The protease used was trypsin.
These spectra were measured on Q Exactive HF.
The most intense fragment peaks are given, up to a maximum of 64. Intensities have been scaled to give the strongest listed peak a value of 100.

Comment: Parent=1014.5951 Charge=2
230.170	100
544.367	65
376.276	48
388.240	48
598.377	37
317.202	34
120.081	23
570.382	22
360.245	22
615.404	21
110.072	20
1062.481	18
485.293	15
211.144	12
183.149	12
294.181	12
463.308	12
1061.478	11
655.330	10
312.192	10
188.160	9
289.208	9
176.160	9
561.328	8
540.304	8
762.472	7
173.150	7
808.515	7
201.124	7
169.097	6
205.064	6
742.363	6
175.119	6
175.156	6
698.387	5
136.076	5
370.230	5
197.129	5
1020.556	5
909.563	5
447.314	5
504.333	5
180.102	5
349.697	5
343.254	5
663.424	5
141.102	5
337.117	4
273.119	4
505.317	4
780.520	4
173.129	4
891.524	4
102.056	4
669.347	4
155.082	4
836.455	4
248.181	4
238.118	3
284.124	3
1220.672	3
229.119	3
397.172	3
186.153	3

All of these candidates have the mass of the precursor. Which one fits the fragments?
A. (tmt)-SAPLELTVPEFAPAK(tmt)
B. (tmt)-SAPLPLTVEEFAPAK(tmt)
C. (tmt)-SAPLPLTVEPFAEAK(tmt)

Answer: B

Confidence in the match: 0.99
Peak assignments:
376.276 → y1
447.314 → y2
544.367 → y3
615.404 → y4
762.472 → y5
1020.556 → y7
1220.672 → y9
317.202 → b1
388.240 → b2
485.293 → b3
598.377 → b4
808.515 → b6
909.563 → b7
370.230 → b2-H2O
289.208 → a1
360.245 → a2
570.382 → a4
780.520 → a6
141.102 → int(AP-CO)
169.097 → int(AP)
173.129 → int(TV-CO)
183.149 → int(PL-CO)
201.124 → int(TV)
211.144 → int(PL)
229.119 → int(VE)
294.181 → int(PLT-H2O)
312.192 → int(PLT)
540.304 → int(PLTVE)
669.347 → int(PLTVEE)
102.056 → immonium E
120.081 → immonium F
230.170 → cleaved tag